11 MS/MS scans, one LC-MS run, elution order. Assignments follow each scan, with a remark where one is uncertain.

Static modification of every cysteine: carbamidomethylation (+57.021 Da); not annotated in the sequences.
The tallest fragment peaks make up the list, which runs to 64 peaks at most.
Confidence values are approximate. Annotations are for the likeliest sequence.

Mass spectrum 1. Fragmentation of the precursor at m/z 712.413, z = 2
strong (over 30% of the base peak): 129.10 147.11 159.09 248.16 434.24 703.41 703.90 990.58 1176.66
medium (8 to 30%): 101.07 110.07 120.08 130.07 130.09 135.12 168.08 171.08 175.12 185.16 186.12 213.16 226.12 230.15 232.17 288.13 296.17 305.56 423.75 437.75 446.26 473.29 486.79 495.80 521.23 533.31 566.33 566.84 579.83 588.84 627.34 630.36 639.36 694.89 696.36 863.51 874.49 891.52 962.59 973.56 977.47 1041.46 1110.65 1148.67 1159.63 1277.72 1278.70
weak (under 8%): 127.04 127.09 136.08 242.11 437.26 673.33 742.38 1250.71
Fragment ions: y1 (147.11) | y2 (248.16) | y3 (434.24) | y4 (533.31) | y9 (1110.65) | b8 (891.52) | b8^2 (446.26) | b9 (990.58) | b9^2 (495.80) | b10 (1176.66) | b10^2 (588.84) | b11 (1277.72) | b11^2 (639.36) | y1-H2O (129.10) | y1-NH3 (130.09) | y2-H2O (230.15) | b2-H2O (168.08) | b3-H2O (296.17) | b8-NH3 (874.49) | b8-H2O^2 (437.26) | b8-NH3^2 (437.75) | b9-NH3 (973.56) | b9-H2O^2 (486.79) | b10-NH3 (1159.63) | b10-H2O^2 (579.83) | b11-H2O^2 (630.36) | a1 (101.07) | a9 (962.59) | a10 (1148.67) | parent-H2O^2 (703.41) | parent-NH3^2 (703.90) | int GK (186.12) | int PQ (226.12) | int WT (288.13) | immonium W (159.09)
Proposed sequence: QGKPRPQVVWTK
Conf.: very likely, 85%

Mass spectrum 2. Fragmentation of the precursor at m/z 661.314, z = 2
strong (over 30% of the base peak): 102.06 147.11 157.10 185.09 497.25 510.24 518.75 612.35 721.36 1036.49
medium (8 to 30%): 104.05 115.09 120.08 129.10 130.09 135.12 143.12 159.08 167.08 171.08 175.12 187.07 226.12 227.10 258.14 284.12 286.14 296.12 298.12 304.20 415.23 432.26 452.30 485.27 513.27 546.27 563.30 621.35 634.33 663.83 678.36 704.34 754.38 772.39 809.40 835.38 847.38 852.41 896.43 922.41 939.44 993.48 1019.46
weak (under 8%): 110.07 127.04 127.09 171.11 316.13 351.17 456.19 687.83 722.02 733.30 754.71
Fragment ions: y1 (147.11) | y2 (304.20) | y3 (432.26) | y4 (563.30) | y5 (634.33) | y6 (721.36) | y7 (852.41) | y8 (939.44) | y9 (1036.49) | y9^2 (518.75) | b2 (157.10) | b3 (286.14) | y1-NH3 (130.09) | y3-NH3 (415.23) | y4-NH3 (546.27) | y6-NH3 (704.34) | y7-NH3 (835.38) | y8-NH3 (922.41) | y9-NH3 (1019.46) | y9-NH3^2 (510.24) | a2 (129.10) | a3 (258.14) | int SA (159.08) | int PS-H2O (167.08) | int PS (185.09) | int GE (187.07) | int EP (227.10) | int GEP (284.12) | int PSM-H2O (298.12) | int PSM (316.13) | immonium E (102.06) | immonium M (104.05)
Proposed sequence: VGEPSMSAMQR[+0.9840]K
Conf.: very likely, 90%

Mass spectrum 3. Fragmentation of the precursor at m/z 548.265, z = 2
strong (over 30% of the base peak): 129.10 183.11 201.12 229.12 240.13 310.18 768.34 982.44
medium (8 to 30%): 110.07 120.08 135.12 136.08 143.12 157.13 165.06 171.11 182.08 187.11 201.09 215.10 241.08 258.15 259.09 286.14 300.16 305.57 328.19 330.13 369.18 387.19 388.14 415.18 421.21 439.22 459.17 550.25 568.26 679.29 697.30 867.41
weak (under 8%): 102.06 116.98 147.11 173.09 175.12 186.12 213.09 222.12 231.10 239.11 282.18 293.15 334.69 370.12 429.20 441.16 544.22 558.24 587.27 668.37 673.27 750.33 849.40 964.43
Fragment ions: y1 (182.08) | y2 (310.18) | y3 (439.22) | y4 (568.26) | y5 (697.30) | y6 (768.34) | y7 (867.41) | y8 (982.44) | b2 (229.12) | b3 (328.19) | y2-NH3 (293.15) | y3-H2O (421.21) | y4-H2O (550.25) | y5-H2O (679.29) | y6-H2O (750.33) | y7-H2O (849.40) | y8-H2O (964.43) | a2 (201.12) | int VA-CO (143.12) | int VA (171.11) | int AE-CO (173.09) | int DV-CO (187.11) | int AE (201.09) | int DV (215.10) | int EE-CO (231.10) | int EK-H2O (240.13) | int EE-H2O (241.08) | int EK (258.15) | int EE (259.09) | int DVA (286.14) | int VAE (300.16) | int AEE (330.13) | int EEK-H2O (369.18) | int EEE-H2O (370.12) | int EEK (387.19) | int EEE (388.14) | int DVAE (415.18) | int VAEE (429.20) | int AEEE (459.17) | immonium E (102.06) | immonium Y (136.08)
Proposed sequence: IDVAEEEKY
Conf.: near certain, 99%

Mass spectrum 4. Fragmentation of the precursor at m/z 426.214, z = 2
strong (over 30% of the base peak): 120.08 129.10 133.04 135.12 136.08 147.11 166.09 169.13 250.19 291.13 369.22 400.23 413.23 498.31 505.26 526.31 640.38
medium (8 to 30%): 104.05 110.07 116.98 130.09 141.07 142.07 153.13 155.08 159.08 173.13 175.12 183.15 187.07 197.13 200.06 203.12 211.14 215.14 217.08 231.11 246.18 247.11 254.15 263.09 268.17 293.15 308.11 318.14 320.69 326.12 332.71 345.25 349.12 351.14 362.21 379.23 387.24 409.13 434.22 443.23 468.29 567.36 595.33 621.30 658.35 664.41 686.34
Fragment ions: no ion series assigned
Proposed sequence: unassigned

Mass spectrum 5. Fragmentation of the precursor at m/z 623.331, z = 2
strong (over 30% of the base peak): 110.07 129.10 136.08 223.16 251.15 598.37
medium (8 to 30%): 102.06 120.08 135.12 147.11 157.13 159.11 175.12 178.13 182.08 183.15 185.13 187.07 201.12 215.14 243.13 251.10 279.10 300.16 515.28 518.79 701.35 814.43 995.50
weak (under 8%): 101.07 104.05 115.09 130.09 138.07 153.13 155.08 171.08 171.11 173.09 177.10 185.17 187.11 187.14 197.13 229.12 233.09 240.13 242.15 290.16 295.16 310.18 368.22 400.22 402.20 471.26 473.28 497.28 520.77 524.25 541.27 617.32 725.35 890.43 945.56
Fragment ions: y1 (182.08) | y2 (295.16) | y9 (995.50) | b2 (251.15) | b5 (524.25) | a2 (223.16) | int LGE (300.16) | int SGEK (402.20) | immonium E (102.06) | immonium H (110.07) | immonium Y (136.08)
Proposed sequence: HISGEKLGELY
Conf.: long shot, 30%

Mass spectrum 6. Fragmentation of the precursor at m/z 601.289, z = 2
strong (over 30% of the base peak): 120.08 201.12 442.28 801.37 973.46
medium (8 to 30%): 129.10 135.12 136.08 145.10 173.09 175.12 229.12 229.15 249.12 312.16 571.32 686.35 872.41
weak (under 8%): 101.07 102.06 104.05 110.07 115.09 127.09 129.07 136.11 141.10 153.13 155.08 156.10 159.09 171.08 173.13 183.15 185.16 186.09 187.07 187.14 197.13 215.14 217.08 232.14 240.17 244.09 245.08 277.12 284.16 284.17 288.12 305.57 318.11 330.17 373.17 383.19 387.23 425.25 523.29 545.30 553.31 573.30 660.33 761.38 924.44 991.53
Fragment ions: y1 (175.12) | y2 (232.14) | y4 (442.28) | y5 (571.32) | y6 (686.35) | y7 (801.37) | y8 (872.41) | y9 (973.46) | b2 (229.12) | b3 (330.17) | y4-NH3 (425.25) | y5-H2O (553.31) | b3-H2O (312.16) | b4-H2O (383.19) | a2 (201.12) | int TA-CO (145.10) | int TA-H2O (155.08) | int TA (173.09) | int AD (187.07) | int IT-CO (187.14) | int IT-H2O (197.13) | int IT (215.14) | int DE-CO (217.08) | int DE (245.08) | int TAD (288.12) | immonium E (102.06)
Proposed sequence: DITADDEPLGR
Conf.: near certain, 99%

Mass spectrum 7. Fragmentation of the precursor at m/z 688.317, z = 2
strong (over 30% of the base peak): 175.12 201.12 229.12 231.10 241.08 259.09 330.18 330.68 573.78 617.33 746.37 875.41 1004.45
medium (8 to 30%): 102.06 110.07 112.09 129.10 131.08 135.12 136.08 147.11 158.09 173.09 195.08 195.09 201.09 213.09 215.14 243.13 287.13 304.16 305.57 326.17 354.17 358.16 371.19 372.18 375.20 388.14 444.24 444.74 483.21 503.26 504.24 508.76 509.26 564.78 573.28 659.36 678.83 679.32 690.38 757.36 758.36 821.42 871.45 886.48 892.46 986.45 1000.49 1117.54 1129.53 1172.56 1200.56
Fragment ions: y1 (175.12) | y2 (304.16) | y3 (375.20) | y4 (504.24) | y5 (617.33) | y6 (746.37) | y7 (875.41) | y8 (1004.45) | y9 (1117.54) | b2 (259.09) | b3 (372.18) | y1-NH3 (158.09) | y2-NH3 (287.13) | y8-H2O (986.45) | b2-H2O (241.08) | b3-H2O (354.17) | b4-H2O (483.21) | a1 (102.06) | a2 (231.10) | int EA-CO (173.09) | int EA (201.09) | int EL-CO (215.14) | int EL (243.13) | int EEE (388.14) | immonium R-NH3 (112.09)
Proposed sequence: EELEEEIEAER
Conf.: toss-up, 50%
Alternatives: EELEEELEAER (toss-up, 50%)
I/L variants: identical fragment masses.

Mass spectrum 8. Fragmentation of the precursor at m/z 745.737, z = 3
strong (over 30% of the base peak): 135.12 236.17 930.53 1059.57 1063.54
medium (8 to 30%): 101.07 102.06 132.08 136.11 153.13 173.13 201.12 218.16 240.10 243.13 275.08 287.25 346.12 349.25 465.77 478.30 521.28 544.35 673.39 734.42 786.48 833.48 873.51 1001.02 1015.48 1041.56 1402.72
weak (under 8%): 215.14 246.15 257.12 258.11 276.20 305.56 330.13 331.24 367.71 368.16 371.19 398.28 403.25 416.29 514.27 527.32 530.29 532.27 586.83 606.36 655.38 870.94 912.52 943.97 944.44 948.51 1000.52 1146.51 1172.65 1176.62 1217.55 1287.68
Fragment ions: y1 (153.13) | y2 (287.25) | y3 (416.29) | y4 (544.35) | y5 (673.39) | y6 (786.48) | y7 (873.51) | y8 (930.53) | y8^2 (465.77) | y9 (1059.57) | y9^2 (530.29) | y10 (1172.65) | y10^2 (586.83) | y11 (1287.68) | y12 (1402.72) | y16^2 (943.97) | y17^2 (1000.52) | b2 (236.17) | b3 (349.25) | b4 (478.30) | b5 (606.36) | b6 (734.42) | b6^2 (367.71) | b7 (833.48) | b8 (948.51) | b9 (1063.54) | b9^2 (532.27) | b10 (1176.62) | y1-H2O (135.12) | y1-NH3 (136.11) | y3-H2O (398.28) | y4-NH3 (527.32) | y5-H2O (655.38) | y8-H2O (912.52) | y9-H2O (1041.56) | y9-H2O^2 (521.28) | y15-NH3^2 (870.94) | b2-H2O (218.16) | b3-H2O (331.24) | int SL-CO (173.13) | int SL (201.12) | int LE-CO (215.14) | int EQ-H2O (240.10) | int LE (243.13) | int QQ (257.12) | int EQ (258.11) | int VDD (330.13) | int LEQ (371.19) | immonium Q (101.07) | immonium E (102.06) | y17^2 iso1 (1001.02)
Proposed sequence: TK[+6.0201]LEQQVDDLEGSLEQEK[+6.0201]K[+6.0201]
Conf.: near certain, 99%

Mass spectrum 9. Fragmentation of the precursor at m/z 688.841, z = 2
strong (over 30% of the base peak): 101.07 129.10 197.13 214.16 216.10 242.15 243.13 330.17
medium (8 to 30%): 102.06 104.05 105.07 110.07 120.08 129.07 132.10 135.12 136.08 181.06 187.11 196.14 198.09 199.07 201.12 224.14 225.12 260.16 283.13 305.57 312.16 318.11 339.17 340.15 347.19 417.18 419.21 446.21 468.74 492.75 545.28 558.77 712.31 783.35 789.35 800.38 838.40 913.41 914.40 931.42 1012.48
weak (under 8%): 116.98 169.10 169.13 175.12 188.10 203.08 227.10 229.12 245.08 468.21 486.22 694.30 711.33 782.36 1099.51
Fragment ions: y1 (132.10) | y2 (260.16) | y3 (347.19) | b2 (242.15) | b4 (486.22) | b7 (800.38) | b8 (931.42) | y2-NH3 (243.13) | y3-NH3 (330.17) | b2-H2O (224.14) | b2-NH3 (225.12) | b3-H2O (339.17) | b3-NH3 (340.15) | b4-H2O (468.21) | b6-H2O (711.33) | b6-NH3 (712.31) | b7-H2O (782.36) | b7-NH3 (783.35) | b8-H2O (913.41) | b8-NH3 (914.40) | b9-H2O (1012.48) | b10-H2O (1099.51) | a1 (101.07) | a2 (214.16) | int VS-H2O (169.10) | int VS (187.11) | int SQ-CO (188.10) | int SQ-H2O (198.09) | int LD-CO (201.12) | int AM (203.08) | int SQ (216.10) | int LD (229.12) | int DE (245.08) | int DAM (318.11) | int DAMV (417.18) | int KDAM (446.21) | immonium E (102.06) | immonium M (104.05)
Proposed sequence: QLDEKDAMVSQL
Conf.: near certain, 99%

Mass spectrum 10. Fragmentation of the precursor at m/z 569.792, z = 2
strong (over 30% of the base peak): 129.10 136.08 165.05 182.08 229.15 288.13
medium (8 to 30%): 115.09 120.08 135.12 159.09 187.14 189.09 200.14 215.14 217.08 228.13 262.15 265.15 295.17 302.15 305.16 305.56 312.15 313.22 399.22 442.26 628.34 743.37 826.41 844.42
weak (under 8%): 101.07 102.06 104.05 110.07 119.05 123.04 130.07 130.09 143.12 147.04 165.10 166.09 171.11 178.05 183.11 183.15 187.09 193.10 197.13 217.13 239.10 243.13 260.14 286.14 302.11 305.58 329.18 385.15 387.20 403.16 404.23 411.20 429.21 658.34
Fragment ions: y1 (182.08) | y2 (295.17) | b2 (200.14) | b3 (329.18) | b4 (442.26) | b5 (628.34) | b6 (743.37) | b7 (844.42) | b2-NH3 (183.11) | b3-NH3 (312.15) | b7-H2O (826.41) | int WDT-H2O (385.15) | int WDT (403.16) | int ELW-H2O (411.20) | int ELW (429.21) | immonium E (102.06) | immonium Y (136.08) | immonium W (159.09)
Proposed sequence: AKELWDTLY
Conf.: near certain, 99%

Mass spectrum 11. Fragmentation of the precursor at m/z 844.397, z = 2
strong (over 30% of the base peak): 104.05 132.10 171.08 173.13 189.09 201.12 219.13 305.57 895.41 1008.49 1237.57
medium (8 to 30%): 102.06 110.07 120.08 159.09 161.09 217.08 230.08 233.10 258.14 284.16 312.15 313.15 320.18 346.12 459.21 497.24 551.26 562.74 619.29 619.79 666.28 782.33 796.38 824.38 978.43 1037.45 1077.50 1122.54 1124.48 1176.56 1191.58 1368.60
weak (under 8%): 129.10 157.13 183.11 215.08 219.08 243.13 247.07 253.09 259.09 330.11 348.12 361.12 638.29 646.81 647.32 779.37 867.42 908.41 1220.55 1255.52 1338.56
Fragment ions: y1 (132.10) | y2 (219.13) | y3 (320.18) | b2 (201.12) | b4 (459.21) | b7 (824.38) | b8 (895.41) | b9 (1008.49) | b10 (1122.54) | b11 (1237.57) | b11^2 (619.29) | b12 (1368.60) | b2-H2O (183.11) | b3-H2O (312.15) | b11-NH3 (1220.55) | a2 (173.13) | a7 (796.38) | a8 (867.42) | int TS-CO (161.09) | int TS-H2O (171.08) | int TS (189.09) | int MT-H2O (215.08) | int SE (217.08) | int DM-CO (219.08) | int ND (230.08) | int MT (233.10) | int EL (243.13) | int DM (247.07) | int DH (253.09) | int EE (259.09) | int DMT-H2O (330.11) | int SEE (346.12) | int DMT (348.12) | int NDM (361.12) | immonium E (102.06) | immonium M (104.05) | immonium H (110.07)
Proposed sequence: ISEELDHALNDMTSI
Conf.: near certain, 99%

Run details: Sample species: Mus musculus. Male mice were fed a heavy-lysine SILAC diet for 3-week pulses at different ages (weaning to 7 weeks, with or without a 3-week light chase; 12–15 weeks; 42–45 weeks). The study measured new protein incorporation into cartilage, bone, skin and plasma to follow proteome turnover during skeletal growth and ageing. Experimental condition: treatment: pulsed SILAC heavy lysine diet. The peptides come from proteins digested with trypsin. The fragmentation method was HCD.